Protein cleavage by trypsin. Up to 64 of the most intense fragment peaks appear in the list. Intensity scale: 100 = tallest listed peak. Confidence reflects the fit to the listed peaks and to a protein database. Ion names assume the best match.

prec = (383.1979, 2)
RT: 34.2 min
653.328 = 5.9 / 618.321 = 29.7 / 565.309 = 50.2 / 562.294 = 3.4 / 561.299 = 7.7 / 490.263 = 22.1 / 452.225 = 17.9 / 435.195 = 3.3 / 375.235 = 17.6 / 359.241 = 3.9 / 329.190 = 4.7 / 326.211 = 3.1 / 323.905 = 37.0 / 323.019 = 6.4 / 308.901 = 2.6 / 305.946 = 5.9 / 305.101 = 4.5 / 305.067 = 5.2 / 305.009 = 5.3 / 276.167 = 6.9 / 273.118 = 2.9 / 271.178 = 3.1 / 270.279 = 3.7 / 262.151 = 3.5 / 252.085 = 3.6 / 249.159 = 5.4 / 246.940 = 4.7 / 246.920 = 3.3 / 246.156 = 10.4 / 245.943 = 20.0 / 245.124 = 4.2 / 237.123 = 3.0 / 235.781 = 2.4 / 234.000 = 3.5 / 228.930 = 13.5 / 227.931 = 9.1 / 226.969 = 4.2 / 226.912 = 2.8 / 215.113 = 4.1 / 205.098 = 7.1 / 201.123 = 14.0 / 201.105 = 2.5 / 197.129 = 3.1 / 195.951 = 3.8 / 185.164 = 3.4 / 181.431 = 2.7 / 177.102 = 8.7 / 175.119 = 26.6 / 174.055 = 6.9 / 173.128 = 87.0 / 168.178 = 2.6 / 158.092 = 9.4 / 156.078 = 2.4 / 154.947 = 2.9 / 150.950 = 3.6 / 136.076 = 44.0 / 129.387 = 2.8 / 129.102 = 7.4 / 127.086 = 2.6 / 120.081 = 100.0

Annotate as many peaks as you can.
120.081  imm. F
158.092  y(1)-NH3
175.119  y(1)
177.102  a(2)
205.098  b(2)
237.123  y(4)-NH3^2+
245.124  y(2)-NH3
262.151  y(2)
375.235  y(3)
490.263  y(4)
561.299  y(5)
618.321  y(6)

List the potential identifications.
FGADLSR
Match probability: 99%

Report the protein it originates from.
Methylenetetrahydrofolate reductase (PTSG_12993, F2UPH6, Salpingoeca rosetta), residues 251 to 257.

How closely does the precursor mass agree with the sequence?
The mass error is -0.6 ppm, as the calculated m/z is 383.1981.